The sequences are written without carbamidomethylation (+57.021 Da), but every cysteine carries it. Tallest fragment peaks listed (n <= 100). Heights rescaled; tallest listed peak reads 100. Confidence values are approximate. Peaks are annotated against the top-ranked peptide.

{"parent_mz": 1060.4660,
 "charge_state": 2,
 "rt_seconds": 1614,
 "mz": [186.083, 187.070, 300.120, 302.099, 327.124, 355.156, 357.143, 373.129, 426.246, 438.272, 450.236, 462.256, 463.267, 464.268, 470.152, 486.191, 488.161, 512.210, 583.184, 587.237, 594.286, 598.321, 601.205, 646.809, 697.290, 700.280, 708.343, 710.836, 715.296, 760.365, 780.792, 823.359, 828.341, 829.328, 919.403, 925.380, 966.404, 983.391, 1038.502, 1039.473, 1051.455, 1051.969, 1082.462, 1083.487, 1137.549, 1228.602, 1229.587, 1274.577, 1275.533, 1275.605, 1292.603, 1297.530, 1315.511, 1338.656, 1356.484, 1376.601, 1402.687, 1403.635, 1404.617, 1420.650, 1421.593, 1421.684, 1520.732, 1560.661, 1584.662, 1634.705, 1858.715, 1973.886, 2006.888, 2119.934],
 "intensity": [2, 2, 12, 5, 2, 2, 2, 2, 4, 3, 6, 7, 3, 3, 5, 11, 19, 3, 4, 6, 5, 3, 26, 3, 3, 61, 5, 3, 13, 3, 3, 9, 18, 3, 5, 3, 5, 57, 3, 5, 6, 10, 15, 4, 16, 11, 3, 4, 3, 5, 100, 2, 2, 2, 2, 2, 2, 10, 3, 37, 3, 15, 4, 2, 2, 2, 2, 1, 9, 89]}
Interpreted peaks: 187.070 [internal GE] | 300.120 [b3] | 302.099 [internal GED] | 357.143 [b4] | 438.272 [internal VQPL] | 450.236 [y4] | 486.191 [b5] | 594.286 [y6] | 601.205 [b6] | 646.809 [y12^2+] | 700.280 [b7] | 708.343 [y7] | 710.836 [y13^2+] | 760.365 [y14^2+] | 823.359 [y8] | 828.341 [b8] | 919.403 [y9-CH4SO] | 925.380 [b9] | 983.391 [y9] | 1051.455 [parent-H2O^2+] | 1051.969 [parent-NH3^2+] | 1082.462 [y10] | 1137.549 [b11] | 1228.602 [y12-CH4SO] | 1274.577 [y12-H2O] | 1292.603 [y12] | 1403.635 [y13-NH3] | 1420.650 [y13] | 2006.888 [y19] | 2119.934 [parent]
Likeliest peptide: (+42.01)-AGEGEDVQPLVCDNGSGM(+15.99)VK (0.99)
PTMs: acetylation on the N-terminus and oxidation on M18
Monoisotopic mass: 2118.9198 Da
Precursor mass error: -1.1 ppm
Explained intensity: 77%
Backbone bonds with an ion: 14 of 19
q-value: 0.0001
Measured neutral mass: 2118.917 Da
Order not fixed by the main ion series: G2-E3, G15-S16, G17-K20

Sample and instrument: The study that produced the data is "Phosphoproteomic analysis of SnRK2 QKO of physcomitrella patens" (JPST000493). Sample conditions: organism: Physcomitrella patens. Enzyme used for proteolysis: trypsin. Instrument of acquisition: TripleTOF 5600.